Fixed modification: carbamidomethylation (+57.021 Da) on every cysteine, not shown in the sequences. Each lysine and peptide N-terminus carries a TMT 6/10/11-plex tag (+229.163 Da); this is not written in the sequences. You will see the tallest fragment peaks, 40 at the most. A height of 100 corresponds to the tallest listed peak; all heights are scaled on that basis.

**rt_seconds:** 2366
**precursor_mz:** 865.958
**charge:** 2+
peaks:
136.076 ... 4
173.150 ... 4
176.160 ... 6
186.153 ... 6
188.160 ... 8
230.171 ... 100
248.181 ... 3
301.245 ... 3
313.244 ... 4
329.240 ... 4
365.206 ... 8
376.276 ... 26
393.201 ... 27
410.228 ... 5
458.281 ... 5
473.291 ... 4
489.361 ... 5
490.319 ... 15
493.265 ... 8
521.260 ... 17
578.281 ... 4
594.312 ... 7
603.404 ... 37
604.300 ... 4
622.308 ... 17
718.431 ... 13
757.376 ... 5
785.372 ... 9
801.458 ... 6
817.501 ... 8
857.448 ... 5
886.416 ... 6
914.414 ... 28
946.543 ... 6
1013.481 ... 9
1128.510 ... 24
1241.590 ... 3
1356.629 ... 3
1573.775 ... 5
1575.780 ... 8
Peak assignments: 376.276 y_1, 490.319 y_2, 603.404 y_3, 718.431 y_4, 817.501 y_5, 946.543 y_6, 393.201 b_1, 521.260 b_2, 622.308 b_3, 785.372 b_4, 914.414 b_5, 1013.481 b_6, 1128.510 b_7, 1241.590 b_8, 473.291 y_2-NH3, 604.300 b_3-H2O, 365.206 a_1, 493.265 a_2, 594.312 a_3, 757.376 a_4, 886.416 a_5, 857.448 p-NH3 2+, 136.076 imm Y, 230.171 whole tag
Possible sequences:
#1 M(diox)QTYEVDLNK: 0.90
Modifications: dioxidation on M1
Chemical formula: C69[13C]8H125N15[15N]2O25S
Theoretical neutral mass: 1729.8962 Da
Matched intensity: 83%
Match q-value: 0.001
Protein: Succinate dehydrogenase [ubiquinone] iron-sulfur subunit, mitochondrial (Sdhb, Q9CQA3)

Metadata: The specimen is from Mus musculus. Recorded for this sample: strain: C57BL/6 background; material: tibialis anterior muscle; health: mixed: healthy and Duchenne muscular dystrophy models; time: 80 weeks of age; multiplexed genotypes: wild type, mdx, mdx52 (3 mice each); fraction: IEF fraction 44. The peptides come from proteins digested with trypsin. Instrument used: Q Exactive. Fragmentation used: HCD.